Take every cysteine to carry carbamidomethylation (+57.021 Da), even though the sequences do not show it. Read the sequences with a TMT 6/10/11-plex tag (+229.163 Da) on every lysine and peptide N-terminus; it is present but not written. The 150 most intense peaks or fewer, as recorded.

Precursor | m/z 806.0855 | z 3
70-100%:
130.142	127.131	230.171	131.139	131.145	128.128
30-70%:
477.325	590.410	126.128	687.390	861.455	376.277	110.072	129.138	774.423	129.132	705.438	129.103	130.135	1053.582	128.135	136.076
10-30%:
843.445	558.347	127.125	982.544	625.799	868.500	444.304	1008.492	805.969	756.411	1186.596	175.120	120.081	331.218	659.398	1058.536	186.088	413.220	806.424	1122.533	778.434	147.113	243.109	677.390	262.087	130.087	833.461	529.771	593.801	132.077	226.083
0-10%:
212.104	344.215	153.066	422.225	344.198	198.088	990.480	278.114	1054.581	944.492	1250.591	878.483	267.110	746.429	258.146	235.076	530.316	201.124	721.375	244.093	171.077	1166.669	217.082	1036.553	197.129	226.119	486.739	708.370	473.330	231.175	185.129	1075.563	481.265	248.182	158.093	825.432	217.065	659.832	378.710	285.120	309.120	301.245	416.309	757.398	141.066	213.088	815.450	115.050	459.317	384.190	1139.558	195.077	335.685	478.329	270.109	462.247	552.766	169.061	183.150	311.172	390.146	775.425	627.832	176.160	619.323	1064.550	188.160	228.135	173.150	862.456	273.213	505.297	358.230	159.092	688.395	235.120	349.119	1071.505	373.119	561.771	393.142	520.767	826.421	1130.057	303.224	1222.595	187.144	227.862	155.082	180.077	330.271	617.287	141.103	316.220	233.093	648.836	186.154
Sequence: TINESSM(ox)NQIANYDITK
How sure: very high, 99%
Mods: oxidation on M7; Chemical formula: C97[13C]8H172N24[15N]2O36S; Theoretical neutral mass: 2415.2357 Da; Intensity explained: 73%; Bond coverage: 16 of 16; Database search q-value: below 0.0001; Protein: RE67859p (Dmel\CG14450, Q9VNR9); Species: Drosophila melanogaster; Order not shown by the fragments: none
Peak labels: 376.277 y1, 477.325 y2, 590.410 y3, 705.438 y4, 868.500 y5, 982.544 y6, 1053.582 y7, 1166.669 y8, 331.218 b1, 444.304 b2, 558.347 b3, 687.390 b4, 774.423 b5, 861.455 b6, 1008.492 b7, 1122.533 b8, 1250.591 b9, 459.317 y2-H2O, 344.215 y4-H2O 2+, 1036.553 y7-NH3, 756.411 b5-H2O, 757.398 b5-NH3, 843.445 b6-H2O, 944.492 b7-CH4SO, 990.480 b7-H2O, 1058.536 b8-CH4SO, 1186.596 b9-CH4SO, 303.224 a1, 416.309 a2, 659.398 a4, 746.429 a5, 833.461 a6, 1222.595 a9, 158.093 internal AN-CO, 185.129 internal IA, 186.088 internal AN, 217.065 internal SM(ox)-H2O, 217.082 internal ES, 226.083 internal NE-H2O, 228.135 internal IN, 235.076 internal SM(ox), 243.109 internal NQ, 244.093 internal NE, 262.087 internal M(ox)N, 278.114 internal NY, 349.119 internal SM(ox)N, 390.146 internal M(ox)NQ, 393.142 internal NYD, 136.076 Imm-Y, 230.171 cleaved tag, 126.128 reporter ion, 127.125 reporter ion, 127.131 reporter ion, 128.128 reporter ion, 128.135 reporter ion, 129.132 reporter ion, 129.138 reporter ion, 130.135 reporter ion, 130.142 reporter ion, 131.139 reporter ion, 131.145 reporter ion, 231.175 cleaved tag iso1, 478.329 y2 iso1, 688.395 b4 iso1, 775.425 b5 iso1, 862.456 b6 iso1, 1054.581 y7 iso1

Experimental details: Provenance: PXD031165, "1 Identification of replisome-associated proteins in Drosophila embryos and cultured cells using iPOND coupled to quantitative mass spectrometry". Taxon: Drosophila melanogaster. Peptides were generated by digestion with trypsin. Fragmented by HCD.